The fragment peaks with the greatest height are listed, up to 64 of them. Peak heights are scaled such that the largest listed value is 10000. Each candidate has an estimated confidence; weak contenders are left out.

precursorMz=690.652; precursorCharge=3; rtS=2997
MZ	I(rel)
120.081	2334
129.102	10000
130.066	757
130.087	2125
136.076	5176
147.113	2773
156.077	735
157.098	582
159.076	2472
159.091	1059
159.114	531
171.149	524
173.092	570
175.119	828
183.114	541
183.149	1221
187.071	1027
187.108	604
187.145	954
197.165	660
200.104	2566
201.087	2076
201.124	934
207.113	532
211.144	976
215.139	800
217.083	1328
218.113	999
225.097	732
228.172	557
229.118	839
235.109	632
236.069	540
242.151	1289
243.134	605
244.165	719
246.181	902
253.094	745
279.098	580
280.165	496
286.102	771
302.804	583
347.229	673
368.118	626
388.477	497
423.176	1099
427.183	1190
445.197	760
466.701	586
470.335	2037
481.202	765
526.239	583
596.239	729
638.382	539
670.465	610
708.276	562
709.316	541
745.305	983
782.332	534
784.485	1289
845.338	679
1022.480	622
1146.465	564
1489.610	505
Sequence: DAYKDDHSVDIDDHILQA
Match probability: 85%
Other possibilities: other, 15%
PTMs: none
Elemental formula: C88H132N24O34
Bonds covered: 6 of 17
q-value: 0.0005
Protein: GPI anchored protein, putative (AFUB_066710, B0Y6F1)
Precursor neutral mass: 2068.934 Da
Order not shown by the fragments: D1-A2, Y3-D6, S8-D10, I11-D13, H14-L16, Q17-A18
Marked peaks: 136.076 -> imm(Y); 159.076 -> a2; 187.071 -> b2; 200.104 -> y2-18; 201.087 -> y2-17; 218.113 -> y2; 368.118 -> DDH internal; 423.176 -> b7^2+; 481.202 -> IDDH internal; 708.276 -> b6; 745.305 -> b13^2+; 845.338 -> b7; 1022.480 -> y9-17; 1146.465 -> b10; 1489.610 -> b13

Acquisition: Trypsin shaving of the conidial surface of four Aspergillus species (A. fumigatus, A. fischeri, A. oerlinghausenensis, A. lentulus) in resting and swollen (4 h germinated) conidia. The aim is to find surface proteins unique to A. fumigatus. Three biological replicates per species. The sample: material: conidial surface peptides (trypsin shaving); medium: potato dextrose agar. Protein cleavage by trypsin. Recorded on Q Exactive HF.